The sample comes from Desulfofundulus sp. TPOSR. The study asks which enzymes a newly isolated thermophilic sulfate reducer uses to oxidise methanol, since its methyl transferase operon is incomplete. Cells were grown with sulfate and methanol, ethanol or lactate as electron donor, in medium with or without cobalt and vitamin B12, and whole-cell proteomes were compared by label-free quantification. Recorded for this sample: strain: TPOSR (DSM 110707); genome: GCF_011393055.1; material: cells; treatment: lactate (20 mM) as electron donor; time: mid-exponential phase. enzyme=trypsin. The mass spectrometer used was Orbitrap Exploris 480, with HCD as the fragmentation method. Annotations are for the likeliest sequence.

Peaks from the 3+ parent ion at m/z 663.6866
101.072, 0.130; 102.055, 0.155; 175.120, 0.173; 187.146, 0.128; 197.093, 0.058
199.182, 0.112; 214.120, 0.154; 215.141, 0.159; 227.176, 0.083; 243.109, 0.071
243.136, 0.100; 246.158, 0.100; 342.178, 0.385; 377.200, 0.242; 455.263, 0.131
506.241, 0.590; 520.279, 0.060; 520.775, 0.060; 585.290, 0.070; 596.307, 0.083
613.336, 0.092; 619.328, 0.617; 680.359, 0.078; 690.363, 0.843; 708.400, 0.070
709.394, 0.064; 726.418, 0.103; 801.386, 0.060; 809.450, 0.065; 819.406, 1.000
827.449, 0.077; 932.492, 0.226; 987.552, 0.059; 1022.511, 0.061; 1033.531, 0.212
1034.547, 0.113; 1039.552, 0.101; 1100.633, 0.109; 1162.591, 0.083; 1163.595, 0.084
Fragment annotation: -
Top candidate: unknown
Observed mass: 1988.038 Da